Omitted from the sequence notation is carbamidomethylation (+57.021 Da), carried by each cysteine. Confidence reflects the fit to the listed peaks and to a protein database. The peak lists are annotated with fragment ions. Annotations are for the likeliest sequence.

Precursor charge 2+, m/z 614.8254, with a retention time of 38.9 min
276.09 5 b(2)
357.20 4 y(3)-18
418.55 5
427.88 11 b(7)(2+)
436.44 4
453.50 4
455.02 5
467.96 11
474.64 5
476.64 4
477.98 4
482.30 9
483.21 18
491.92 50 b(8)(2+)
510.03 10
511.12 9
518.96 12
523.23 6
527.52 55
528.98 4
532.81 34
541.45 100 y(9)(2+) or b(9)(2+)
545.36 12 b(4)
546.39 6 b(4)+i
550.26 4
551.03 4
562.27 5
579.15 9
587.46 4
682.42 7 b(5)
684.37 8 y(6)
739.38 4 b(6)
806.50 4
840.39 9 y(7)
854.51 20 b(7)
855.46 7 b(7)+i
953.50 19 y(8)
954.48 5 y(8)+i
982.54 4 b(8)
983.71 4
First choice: FKLRHGDQVE
Conf.: 0.99
Chemical formula: C54H85N17O16; Error: +0.2 ppm; Intensity explained: 54%; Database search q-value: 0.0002; Protein: Fatty acid synthase subunit alpha (fas2, Q10289); Residues: 1101-1110; Measured neutral mass: 1227.636 Da; Stretches of unproven order: F1-K2, V9-E10

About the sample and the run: Sample origin: Schizosaccharomyces pombe OY26. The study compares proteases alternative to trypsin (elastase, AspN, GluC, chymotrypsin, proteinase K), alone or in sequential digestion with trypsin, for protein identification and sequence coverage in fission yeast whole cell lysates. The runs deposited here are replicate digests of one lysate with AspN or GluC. Sample details: strain: oy26; material: whole cell lysate; extract: in-gel digest with GluC. Digestion enzyme: Glu-C. Mass spectrometer: LTQ Orbitrap Elite. Fragmentation method: CID. Fragment masses are of low resolution, good to about 0.5 m/z.